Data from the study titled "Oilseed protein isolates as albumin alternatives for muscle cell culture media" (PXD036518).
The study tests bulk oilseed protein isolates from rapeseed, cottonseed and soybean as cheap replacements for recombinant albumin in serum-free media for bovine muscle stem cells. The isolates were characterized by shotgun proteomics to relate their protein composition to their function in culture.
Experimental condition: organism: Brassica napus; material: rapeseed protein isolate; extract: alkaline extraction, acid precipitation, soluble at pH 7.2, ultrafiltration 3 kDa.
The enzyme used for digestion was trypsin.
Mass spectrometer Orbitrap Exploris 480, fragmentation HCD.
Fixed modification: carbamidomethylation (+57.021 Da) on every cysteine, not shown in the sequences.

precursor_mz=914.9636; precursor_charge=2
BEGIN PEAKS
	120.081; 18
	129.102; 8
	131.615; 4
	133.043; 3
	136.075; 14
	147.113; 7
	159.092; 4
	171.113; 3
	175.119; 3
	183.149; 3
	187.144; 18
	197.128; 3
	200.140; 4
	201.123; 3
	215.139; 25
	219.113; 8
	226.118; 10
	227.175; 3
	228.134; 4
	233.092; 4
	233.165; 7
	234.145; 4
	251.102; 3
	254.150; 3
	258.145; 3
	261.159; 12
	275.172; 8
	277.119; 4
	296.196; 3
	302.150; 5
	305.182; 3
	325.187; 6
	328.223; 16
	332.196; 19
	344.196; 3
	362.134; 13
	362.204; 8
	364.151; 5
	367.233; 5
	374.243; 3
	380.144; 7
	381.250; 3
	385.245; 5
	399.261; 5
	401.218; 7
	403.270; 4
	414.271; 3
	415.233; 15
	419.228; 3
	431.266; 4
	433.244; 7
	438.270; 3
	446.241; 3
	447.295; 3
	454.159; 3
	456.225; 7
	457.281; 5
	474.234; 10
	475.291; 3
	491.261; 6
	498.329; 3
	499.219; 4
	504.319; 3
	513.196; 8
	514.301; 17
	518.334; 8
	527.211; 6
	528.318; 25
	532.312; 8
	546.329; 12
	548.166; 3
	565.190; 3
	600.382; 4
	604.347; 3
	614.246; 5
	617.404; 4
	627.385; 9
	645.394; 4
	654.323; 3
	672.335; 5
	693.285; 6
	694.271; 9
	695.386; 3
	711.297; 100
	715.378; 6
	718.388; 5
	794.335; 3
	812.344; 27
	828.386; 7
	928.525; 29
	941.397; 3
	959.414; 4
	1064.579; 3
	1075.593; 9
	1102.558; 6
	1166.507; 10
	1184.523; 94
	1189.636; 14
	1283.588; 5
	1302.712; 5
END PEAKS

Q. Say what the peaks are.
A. 147.113 y1 +K | 234.145 y2 +S | 305.182 y3 +A | 491.261 y4 +W | 604.347 y5 +L | 718.388 y6 +N | 928.525 y8 +PI | 1075.593 y9 +F | 1189.636 y10 +N | 1302.712 y11 +I | 251.102 b2 +YS | 380.144 b3 +E | 527.211 b4 +F | 129.102 y1-18 | 474.234 y4-17 | 233.092 b2-18 | 362.134 b3-18 | 499.219 a4 | 120.081 immonium F | 136.075 immonium Y | 159.092 immonium W

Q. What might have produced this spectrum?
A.
- YSEFINFPINLWASK (firm, 99%)

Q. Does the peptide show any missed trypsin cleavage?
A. No, none.

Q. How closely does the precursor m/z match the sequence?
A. The theoretical value, m/z 914.9671, yields a relative error of -3.8 ppm.

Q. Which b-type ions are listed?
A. b2, b3 and b4.